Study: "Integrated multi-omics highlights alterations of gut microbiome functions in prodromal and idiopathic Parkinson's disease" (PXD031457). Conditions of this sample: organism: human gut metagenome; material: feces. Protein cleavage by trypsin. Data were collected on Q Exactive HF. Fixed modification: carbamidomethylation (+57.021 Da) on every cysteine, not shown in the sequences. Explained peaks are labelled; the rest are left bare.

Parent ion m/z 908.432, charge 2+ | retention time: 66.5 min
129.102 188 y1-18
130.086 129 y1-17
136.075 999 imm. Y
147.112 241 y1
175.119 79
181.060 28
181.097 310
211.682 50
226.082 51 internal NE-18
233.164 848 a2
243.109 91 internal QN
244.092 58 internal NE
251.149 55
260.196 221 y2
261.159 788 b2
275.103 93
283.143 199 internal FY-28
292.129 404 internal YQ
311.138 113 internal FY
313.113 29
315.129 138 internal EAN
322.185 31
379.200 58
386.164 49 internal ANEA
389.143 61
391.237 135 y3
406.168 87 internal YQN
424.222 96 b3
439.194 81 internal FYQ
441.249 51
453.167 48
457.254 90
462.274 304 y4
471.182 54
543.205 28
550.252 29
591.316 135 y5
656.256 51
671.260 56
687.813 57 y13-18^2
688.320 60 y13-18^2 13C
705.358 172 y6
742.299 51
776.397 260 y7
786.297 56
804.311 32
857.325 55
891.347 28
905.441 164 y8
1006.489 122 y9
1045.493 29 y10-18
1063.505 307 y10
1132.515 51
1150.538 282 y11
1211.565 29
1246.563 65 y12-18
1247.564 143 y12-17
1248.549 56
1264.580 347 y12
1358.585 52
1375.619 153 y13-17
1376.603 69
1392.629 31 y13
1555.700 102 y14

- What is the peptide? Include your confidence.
  IFYQNSGTEANEAMIK
Probability correct: 99%

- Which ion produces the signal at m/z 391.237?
  m/z: 391.237 | Ion: y3 | Description: the last 3 residues (MIK), charge 1+

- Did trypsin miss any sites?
  No, none.

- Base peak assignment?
  The peak at m/z 136.075 is assigned to imm. Y, which represents the immonium ion of tyrosine.